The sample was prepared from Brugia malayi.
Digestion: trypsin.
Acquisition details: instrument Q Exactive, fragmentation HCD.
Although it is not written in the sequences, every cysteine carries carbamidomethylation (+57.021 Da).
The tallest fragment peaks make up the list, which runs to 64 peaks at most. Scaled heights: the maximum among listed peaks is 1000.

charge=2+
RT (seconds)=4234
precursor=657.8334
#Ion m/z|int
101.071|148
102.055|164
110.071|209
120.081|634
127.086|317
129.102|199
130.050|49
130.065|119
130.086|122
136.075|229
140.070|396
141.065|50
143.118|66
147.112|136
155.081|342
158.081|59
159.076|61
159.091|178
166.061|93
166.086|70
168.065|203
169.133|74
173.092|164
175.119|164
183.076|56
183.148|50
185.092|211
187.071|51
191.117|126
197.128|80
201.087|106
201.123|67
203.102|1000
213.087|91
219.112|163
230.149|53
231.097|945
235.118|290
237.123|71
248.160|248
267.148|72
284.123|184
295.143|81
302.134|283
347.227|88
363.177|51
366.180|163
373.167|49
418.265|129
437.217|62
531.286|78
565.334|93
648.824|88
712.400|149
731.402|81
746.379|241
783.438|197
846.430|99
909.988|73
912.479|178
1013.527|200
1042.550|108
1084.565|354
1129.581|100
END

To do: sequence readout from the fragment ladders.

The precursor at m/z 657.8334, charge 2+, has a neutral mass of 1313.652 Da.

Series: y; read from: C-terminus; start: water plus a proton (19.018):
y1 147.112: +128.094 = K
y2 248.160: +101.048 = T
y3 347.227: +99.067 = V
y4 418.265: +71.038 = A
y5 565.334: +147.069 = F
y6 712.400: +147.066 = F
y7 783.438: +71.038 = A
y8 912.479: +129.041 = E
y9 1013.527: +101.048 = T
y10 1084.565: +71.038 = A
Final y -> MH+: 230.09 = perhaps E + T, or M + V (order unknown)

From a start of one proton (1.007), the b ions read from the N-terminal end:
b2 231.097: +230.090 = perhaps E + T, or M + V (order unknown)
b3 302.134: +71.037 = A

Combined: [gap 230.090]ATEAFFAVTK. These steps give only the mass of each gap.

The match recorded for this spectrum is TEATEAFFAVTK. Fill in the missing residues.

Gap 230.090 -> TE (230.090)
Its calculated mass is 1313.650 Da, and the precursor gives 1313.652.

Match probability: 0.99
Annotated peaks: 147.112 [y1], 248.160 [y2], 347.227 [y3], 418.265 [y4], 565.334 [y5], 712.400 [y6], 783.438 [y7], 912.479 [y8], 1013.527 [y9], 1084.565 [y10], 231.097 [b2], 302.134 [b3], 129.102 [y1-H2O], 130.086 [y1-NH3], 230.149 [y2-H2O], 213.087 [b2-H2O], 284.123 [b3-H2O], 203.102 [a2], 648.824 [p-H2O^2], 173.092 [int. AT], 183.076 [int. EA-H2O], 191.117 [int. AF-CO], 201.087 [int. EA], 201.123 [int. VT], 219.112 [int. AF], 267.148 [int. FF-CO], 295.143 [int. FF], 366.180 [int. AFF], 437.217 [int. AFFA], 102.055 [immonium E], 120.081 [immonium F]
Likely co-fragmented peptide: GPLTIPHQSPVDTVQLDR, charge 3, m/z 658.35; its peaks: 155.081 [b2], 175.119 [y1], 531.286 [y4], 731.402 [y6], 846.430 [y7], 1042.550 [y9], 1129.581 [y10]